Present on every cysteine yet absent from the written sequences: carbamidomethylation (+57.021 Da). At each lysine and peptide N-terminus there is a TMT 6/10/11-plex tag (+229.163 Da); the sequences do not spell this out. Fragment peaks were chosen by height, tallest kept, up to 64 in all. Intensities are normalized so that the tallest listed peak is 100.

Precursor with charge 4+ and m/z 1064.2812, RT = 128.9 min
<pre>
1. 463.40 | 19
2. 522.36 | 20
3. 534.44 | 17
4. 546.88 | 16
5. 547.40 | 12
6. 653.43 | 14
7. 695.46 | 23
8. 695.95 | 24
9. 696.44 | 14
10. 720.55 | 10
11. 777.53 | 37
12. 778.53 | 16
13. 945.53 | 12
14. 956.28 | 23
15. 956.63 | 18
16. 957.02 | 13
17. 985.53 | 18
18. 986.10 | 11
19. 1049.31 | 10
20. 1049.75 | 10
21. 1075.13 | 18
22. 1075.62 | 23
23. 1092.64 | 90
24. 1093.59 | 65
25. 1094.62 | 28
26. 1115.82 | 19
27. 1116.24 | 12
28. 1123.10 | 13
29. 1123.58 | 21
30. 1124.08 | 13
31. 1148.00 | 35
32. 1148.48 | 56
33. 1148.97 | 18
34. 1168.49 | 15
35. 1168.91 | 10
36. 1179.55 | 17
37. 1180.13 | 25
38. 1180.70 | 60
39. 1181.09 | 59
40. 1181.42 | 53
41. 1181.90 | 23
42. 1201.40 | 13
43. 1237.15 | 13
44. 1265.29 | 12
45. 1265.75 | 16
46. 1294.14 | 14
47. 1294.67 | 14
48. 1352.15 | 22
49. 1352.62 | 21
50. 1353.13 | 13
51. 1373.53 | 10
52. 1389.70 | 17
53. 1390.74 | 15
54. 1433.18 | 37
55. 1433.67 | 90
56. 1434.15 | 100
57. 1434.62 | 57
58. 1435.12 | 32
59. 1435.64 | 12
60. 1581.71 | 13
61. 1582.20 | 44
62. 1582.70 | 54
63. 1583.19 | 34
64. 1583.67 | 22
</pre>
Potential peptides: {"VTLFEGENFQGCKFELNDDYPSLPSMGWASK": "90%"}
Modified residues: only the fixed ones; Chemical formula: C184[13C]12H292N41[15N]3O57S2; Monoisotopic mass: 4253.1058 Da; Precursor mass error: -2.4 ppm; Cleavages seen: 10 of 30; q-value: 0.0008; Organism: Bos taurus; Precursor neutral mass: 4253.096 Da; Order not fixed by the main ion series: V1-E15, N17-D18, P21-L23, P24-M26, S30-K31
Marked peaks:
463.40: y2+
534.44: y3+
546.88: y8++
695.46: y11++
720.55: y4+
777.53: y5+
778.53: y5+ 13C
1075.62: y8-NH3+
1092.64: y8+
1093.59: y8+ 13C
1123.10: b15++
1179.55: b16++
1294.14: b18++
1352.15: b19++
1389.70: y11+
1390.74: y11+ 13C
1433.18: b20++
1582.20: b23++

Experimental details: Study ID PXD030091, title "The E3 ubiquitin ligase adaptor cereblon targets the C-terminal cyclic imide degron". Organisms in this study: Homo sapiens and Bos taurus. Sample conditions: material: eye lens; extract: tryptic peptides, high-pH reversed-phase fraction; fraction: 4. Proteins were cut into peptides with trypsin. Fragmentation: CID; instrument: Orbitrap Fusion Lumos. Fragments were measured at unit resolution, so match them within 0.5 m/z.